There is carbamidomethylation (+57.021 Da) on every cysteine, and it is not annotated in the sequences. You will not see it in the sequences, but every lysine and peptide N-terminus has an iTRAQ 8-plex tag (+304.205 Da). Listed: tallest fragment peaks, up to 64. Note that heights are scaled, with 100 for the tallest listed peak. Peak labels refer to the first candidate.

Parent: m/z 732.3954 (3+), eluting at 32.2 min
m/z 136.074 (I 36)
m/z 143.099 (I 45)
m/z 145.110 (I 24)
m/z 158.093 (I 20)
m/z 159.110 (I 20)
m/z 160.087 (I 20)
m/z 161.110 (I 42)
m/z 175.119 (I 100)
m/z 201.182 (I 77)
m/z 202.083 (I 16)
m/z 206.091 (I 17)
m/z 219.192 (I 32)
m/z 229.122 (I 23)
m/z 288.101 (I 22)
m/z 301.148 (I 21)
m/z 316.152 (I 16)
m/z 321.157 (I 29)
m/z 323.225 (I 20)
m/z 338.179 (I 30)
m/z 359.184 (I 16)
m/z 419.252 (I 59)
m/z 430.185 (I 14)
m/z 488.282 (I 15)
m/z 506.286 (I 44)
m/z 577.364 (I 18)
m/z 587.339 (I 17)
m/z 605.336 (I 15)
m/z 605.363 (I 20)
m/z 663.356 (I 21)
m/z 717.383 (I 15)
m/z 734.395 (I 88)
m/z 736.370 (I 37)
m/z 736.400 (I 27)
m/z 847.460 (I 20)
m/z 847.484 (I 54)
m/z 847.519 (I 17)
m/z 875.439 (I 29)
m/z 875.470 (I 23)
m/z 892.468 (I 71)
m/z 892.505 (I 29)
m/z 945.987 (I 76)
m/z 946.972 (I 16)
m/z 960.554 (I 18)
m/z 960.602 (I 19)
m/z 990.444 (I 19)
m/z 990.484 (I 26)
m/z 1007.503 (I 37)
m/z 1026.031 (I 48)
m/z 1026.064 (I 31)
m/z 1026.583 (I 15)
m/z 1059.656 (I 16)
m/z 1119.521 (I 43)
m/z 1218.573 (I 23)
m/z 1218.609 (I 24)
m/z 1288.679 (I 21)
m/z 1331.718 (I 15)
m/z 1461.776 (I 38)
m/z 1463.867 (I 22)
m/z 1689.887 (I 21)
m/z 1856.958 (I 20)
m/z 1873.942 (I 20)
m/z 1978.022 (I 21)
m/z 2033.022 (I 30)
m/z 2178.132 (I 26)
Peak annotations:
175.12 → y(1) +R
338.18 → y(2) +Y
736.37 → y(6)
892.47 → y(7) +R
1007.50 → y(8) +D
1461.78 → y(12)
1689.89 → y(14) +VE
419.25 → b(1) +N
506.29 → b(2) +S
605.36 → b(3) +V
734.40 → b(4) +E
847.48 → b(5) +L
960.55 → b(6) +L
1059.66 → b(7) +V
158.09 → y(1)-NH3
321.16 → y(2)-NH3
875.44 → y(7)-NH3
990.48 → y(8)-NH3
1119.52 → y(9)-NH3
1218.57 → y(10)-NH3
488.28 → b(2)-H2O
587.34 → b(3)-H2O
717.38 → b(4)-NH3
577.36 → a(3)
316.15 → internal SVE
136.07 → imm Y
Matches: {"NSVELLVEDRGNQVYR": 0.99}
Cleavages seen: 12 of 15
Protein's organism: Mus musculus

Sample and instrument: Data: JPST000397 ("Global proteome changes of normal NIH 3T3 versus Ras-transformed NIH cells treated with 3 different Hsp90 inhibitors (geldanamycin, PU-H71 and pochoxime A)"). The sample is from Mus musculus. Cell pellets after 24 h inhibitor or DMSO treatment; tryptic digestion, iTRAQ 8-plex labelling, peptide fractionation, LC-MS/MS on TripleTOF 5600, quantification with ProteinPilot. Recorded for this sample: material: cultured fibroblast cells; time: 24 h treatment; medium: DMEM with 10% fetal bovine serum; mixed in run: normal NIH-3T3 and Ras-transformed NIH-3T3 cells treated with vehicle (DMSO), geldanamycin, PU-H71 or pochoxime A. The peptides come from proteins digested with trypsin. Source instrument: TripleTOF 5600.